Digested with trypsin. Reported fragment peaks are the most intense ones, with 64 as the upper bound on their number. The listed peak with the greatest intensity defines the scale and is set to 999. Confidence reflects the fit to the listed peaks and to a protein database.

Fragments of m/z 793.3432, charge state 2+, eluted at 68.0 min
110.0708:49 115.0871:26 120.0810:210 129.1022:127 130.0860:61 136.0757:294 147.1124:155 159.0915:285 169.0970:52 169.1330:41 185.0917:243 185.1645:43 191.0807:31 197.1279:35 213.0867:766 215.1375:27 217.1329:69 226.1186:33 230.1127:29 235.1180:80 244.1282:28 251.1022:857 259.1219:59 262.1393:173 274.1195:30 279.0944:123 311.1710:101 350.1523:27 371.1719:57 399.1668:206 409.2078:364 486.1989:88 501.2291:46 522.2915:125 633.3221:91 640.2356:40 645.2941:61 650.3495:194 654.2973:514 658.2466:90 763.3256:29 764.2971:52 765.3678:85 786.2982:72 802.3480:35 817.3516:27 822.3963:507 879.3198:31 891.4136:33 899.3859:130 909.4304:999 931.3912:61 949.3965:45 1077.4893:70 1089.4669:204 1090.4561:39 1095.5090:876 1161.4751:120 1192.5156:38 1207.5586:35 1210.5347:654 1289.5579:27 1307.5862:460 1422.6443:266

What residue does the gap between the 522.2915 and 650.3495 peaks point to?
The separation is 128.0580, consistent with glutamine (Q) at residue mass 128.0586.

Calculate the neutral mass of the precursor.
Neutral mass = 2 × (m/z − 1.00728) = 1584.672 Da.

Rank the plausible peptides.
DYPDWSGDQIFDK
Chance of being right: 99%

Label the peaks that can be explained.
120.0810 = F immonium | 129.1022 = y1-18 | 130.0860 = y1-17 | 136.0757 = Y immonium | 147.1124 = y1 | 159.0915 = W immonium | 185.0917 = PD-28 internal | 213.0867 = PD internal | 244.1282 = y2-18 | 251.1022 = a2 | 262.1393 = y2 | 274.1195 = WS internal | 279.0944 = b2 | 399.1668 = PDW internal | 409.2078 = y3 | 486.1989 = PDWS internal | 522.2915 = y4 | 633.3221 = y5-17 | 645.2941 = y11-18^2 | 650.3495 = y5 | 654.2973 = y11^2 | 658.2466 = PDWSGD internal | 822.3963 = y7 | 891.4136 = y8-18 | 909.4304 = y8 | 1077.4893 = y9-18 | 1095.5090 = y9 | 1192.5156 = y10-18 | 1210.5347 = y10 | 1307.5862 = y11
Likely interfering peptide: GPHYTNFNYPFPVNVPHVPIDENEC(cam)GR, 4+, precursor 793.12. Ions: 764.2971 = y6 | 879.3198 = y7 | 1089.4669 = y9 | 1422.6443 = y12